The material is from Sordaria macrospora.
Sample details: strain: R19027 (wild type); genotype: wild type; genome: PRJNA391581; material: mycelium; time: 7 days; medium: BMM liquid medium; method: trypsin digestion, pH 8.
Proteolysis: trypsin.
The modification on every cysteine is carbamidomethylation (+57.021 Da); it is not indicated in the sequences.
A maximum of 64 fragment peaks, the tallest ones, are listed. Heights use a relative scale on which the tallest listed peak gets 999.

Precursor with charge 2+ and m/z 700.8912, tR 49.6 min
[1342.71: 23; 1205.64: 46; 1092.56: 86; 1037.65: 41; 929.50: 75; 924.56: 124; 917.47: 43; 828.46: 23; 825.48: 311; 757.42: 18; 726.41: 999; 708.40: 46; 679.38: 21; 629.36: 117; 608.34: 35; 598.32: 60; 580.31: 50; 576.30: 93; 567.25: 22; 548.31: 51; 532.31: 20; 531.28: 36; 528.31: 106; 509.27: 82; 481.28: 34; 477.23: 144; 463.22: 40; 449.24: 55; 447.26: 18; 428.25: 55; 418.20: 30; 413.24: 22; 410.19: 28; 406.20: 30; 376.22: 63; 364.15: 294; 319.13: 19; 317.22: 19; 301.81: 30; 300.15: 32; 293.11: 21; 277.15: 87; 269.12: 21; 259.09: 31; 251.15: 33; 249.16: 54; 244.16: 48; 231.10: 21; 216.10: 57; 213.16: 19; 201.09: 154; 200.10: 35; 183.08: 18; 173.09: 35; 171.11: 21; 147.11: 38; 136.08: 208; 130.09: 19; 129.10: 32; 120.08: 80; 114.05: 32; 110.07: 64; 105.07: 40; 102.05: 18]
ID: AEYLVVPPSQVAK (confidence 99%)
Molecular formula: C65H105N15O19 | Precursor error: -2.3 ppm | Cleavages seen: 9 of 12 | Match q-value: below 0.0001 | Protein's organism: Sordaria macrospora | Order taken from the database: A1-E2, S9-Q10, V11-A12
Assignments:
  102.05 E immonium
  129.10 y1-18
  130.09 y1-17
  136.08 Y immonium
  147.11 y1
  171.11 internal-VA
  173.09 a2
  183.08 b2-18
  201.09 b2
  213.16 internal-LV
  216.10 internal-SQ
  249.16 internal-YL-28
  277.15 internal-YL
  293.11 internal-EY
  317.22 y3
  364.15 b3
  376.22 internal-YLV
  406.20 internal-EYL
  413.24 y8^2
  428.25 y4-17
  449.24 a4
  477.23 b4
  509.27 internal-PPSQV
  532.31 y5
  548.31 a5
  576.30 b5
  580.31 internal-PPSQVA
  629.36 y6
  708.40 y7-18
  726.41 y7
  825.48 y8
  924.56 y9